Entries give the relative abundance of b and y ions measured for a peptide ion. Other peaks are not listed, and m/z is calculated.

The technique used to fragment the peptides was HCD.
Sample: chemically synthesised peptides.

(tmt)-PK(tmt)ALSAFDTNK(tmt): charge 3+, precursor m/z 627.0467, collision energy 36
342.7441, 20 (b2^2+); 376.2757, 41 (y1)
378.2626, 58 (b3^2+); 434.8047, 67 (b4^2+)
478.3207, 75 (b5^2+); 490.3187, 36 (y2)
513.8392, 57 (b6^2+); 587.3734, 26 (b7^2+)
591.3663, 89 (y3); 644.8869, 100 (b8^2+)
684.4809, 7 (b2); 695.4108, 11 (b9^2+)
706.3933, 51 (y4); 752.4322, 11 (b10^2+)
755.5180, 9 (b3); 776.9586, 5 (y10^2+)
853.4617, 50 (y5); 868.6021, 9 (b4)
924.4988, 24 (y6); 955.6341, 9 (b5)
1011.5308, 42 (y7); 1026.6711, 9 (b6)
1124.6149, 11 (y8); 1173.7396, 5 (b7)
1195.6520, 12 (y9); 1288.7666, 12 (b8)
1389.8142, 3 (b9); 1503.8572, 4 (b10)

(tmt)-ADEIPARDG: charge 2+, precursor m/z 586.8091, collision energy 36
191.0663, 6 (y2); 301.2073, 20 (b1)
347.1674, 7 (y3); 416.2343, 68 (b2)
418.2045, 4 (y4); 491.7796, 33 (b7^2+)
515.2573, 35 (y5); 545.2769, 96 (b3)
549.2931, 43 (b8^2+); 628.3413, 43 (y6)
658.3609, 100 (b4); 755.4137, 4 (b5)
757.3839, 58 (y7); 826.4508, 13 (b6)
872.4108, 16 (y8)

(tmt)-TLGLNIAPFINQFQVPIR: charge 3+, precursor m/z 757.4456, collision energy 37
175.1190, 9 (y1); 331.2179, 4 (b1)
385.2558, 28 (y3); 444.3019, 5 (b2)
484.3242, 10 (y4); 501.3234, 20 (b3)
612.3828, 8 (y5); 614.4075, 21 (b4)
728.4504, 100 (b5); 759.4512, 13 (y6)
841.5345, 21 (b6); 887.5098, 8 (y7)
912.5716, 36 (b7); 1001.5527, 25 (y8)
1114.6367, 14 (y9); 1156.6927, 3 (b9)
1261.7052, 8 (y10); 1358.7579, 45 (y11)

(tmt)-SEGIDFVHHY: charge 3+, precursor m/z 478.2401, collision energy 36
182.0812, 2 (y1); 317.2022, 6 (b1)
319.1401, 34 (y2); 351.6715, 1 (y5^2+)
446.2448, 29 (b2); 456.1990, 15 (y3)
503.2663, 100 (b3); 555.2674, 6 (y4)
616.3503, 11 (b4); 702.3358, 4 (y5)
731.3773, 34 (b5); 817.3628, 6 (y6)
878.4457, 4 (b6); 977.5141, 2 (b7)

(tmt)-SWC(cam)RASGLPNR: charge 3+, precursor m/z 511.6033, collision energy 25
175.1190, 59 (y1); 193.6110, 3 (y3^2+)
250.1530, 2 (y4^2+); 317.2022, 3 (b1)
386.2146, 27 (y3); 410.2103, 47 (b4^2+)
435.7488, 7 (y8^2+); 445.7289, 7 (b5^2+)
499.2987, 7 (y4); 503.2816, 16 (b2)
515.7642, 4 (y9^2+); 517.7556, 6 (b7^2+)
556.3202, 25 (y5); 574.2976, 100 (b8^2+)
608.8038, 8 (y10^2+); 622.8240, 5 (b9^2+)
643.3522, 24 (y6); 663.3122, 6 (b3)
679.8455, 100 (b10^2+); 714.3893, 35 (y7)

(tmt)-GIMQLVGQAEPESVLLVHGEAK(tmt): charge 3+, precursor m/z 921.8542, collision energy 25
376.2757, 18 (y1); 385.7216, 55 (y5^2+)
435.2558, 18 (y6^2+); 447.3128, 18 (y2)
491.7978, 18 (y7^2+); 548.3398, 18 (y8^2+)
576.3555, 18 (y3); 633.3769, 82 (y4)
641.3900, 9 (y10^2+); 754.4377, 55 (y12^2+)
770.4358, 100 (y5); 772.4589, 18 (b5)
818.9590, 9 (y13^2+); 854.4776, 9 (y14^2+)
869.5042, 45 (y6); 871.5273, 36 (b6)
947.0176, 27 (y16^2+); 982.5883, 27 (y7)
996.5518, 9 (y17^2+); 1056.6073, 18 (b8)
1066.0928, 45 (b18^2+); 1094.6035, 27 (b19^2+)
1095.6724, 18 (y8); 1127.6444, 18 (b9)
1159.1248, 18 (b20^2+); 1194.6433, 9 (b21^2+)
1256.6870, 91 (b10); 1507.8682, 18 (y12)

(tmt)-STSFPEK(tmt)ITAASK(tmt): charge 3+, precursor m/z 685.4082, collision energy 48
317.2022, 57 (b1); 376.2757, 41 (y1)
418.2499, 59 (b2); 463.3078, 45 (y2)
505.2820, 100 (b3); 534.3448, 35 (y3)
605.3820, 32 (y4); 618.3555, 16 (b7^2+)
652.3503, 55 (b4); 674.8975, 6 (b8^2+)
701.9371, 4 (y9^2+); 706.4297, 39 (y5)
725.4213, 4 (b9^2+); 749.4031, 2 (b5)
819.5137, 16 (y6); 878.4457, 14 (b6)

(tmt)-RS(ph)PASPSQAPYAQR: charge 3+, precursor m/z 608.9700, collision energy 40
175.1190, 63 (y1); 193.6393, 22 (b1^2+)
277.1385, 47 (b2^2+); 303.1775, 7 (y2)
317.6690, 20 (y5^2+); 325.6649, 3 (b3^2+)
353.1876, 3 (y6^2+); 361.1834, 13 (b4^2+)
374.2146, 18 (y3); 386.2713, 10 (b1)
404.6994, 9 (b5^2+); 496.7418, 2 (b7^2+)
509.2592, 3 (y9^2+); 537.2780, 21 (y4)
553.2697, 2 (b2); 560.7711, 10 (b8^2+)
596.2897, 10 (b9^2+); 634.3307, 100 (y5)
705.3679, 39 (y6); 721.3596, 3 (b4)
726.3477, 2 (b11^2+); 833.4265, 15 (y7)
920.4584, 20 (y8); 1017.5112, 44 (y9)
1104.5432, 15 (y10); 1175.5803, 2 (y11)
1272.6332, 9 (y12)

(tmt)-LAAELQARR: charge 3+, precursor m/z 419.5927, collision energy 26
175.1190, 27 (y1); 201.6322, 2 (y3^2+)
265.6615, 16 (y4^2+); 322.2036, 100 (y5^2+)
331.2201, 4 (y2); 343.2543, 7 (b1)
402.2572, 7 (y3); 414.2914, 11 (b2)
422.2434, 4 (y7^2+); 457.7620, 15 (y8^2+)
485.3285, 35 (b3); 530.3157, 9 (y4)
541.8296, 38 (b8^2+); 614.3711, 100 (b4)
643.3998, 4 (y5); 727.4551, 16 (b5)
855.5137, 2 (b6); 926.5508, 2 (b7)

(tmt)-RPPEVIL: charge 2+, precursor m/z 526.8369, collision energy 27
132.1019, 7 (y1); 245.1860, 14 (y2)
344.2544, 5 (y3); 355.2133, 27 (b4^2+)
386.2713, 9 (b1); 404.7476, 28 (b5^2+)
461.2896, 100 (b6^2+); 483.3241, 2 (b2)
667.4025, 11 (y6); 709.4194, 3 (b4)
808.4879, 12 (b5); 921.5719, 5 (b6)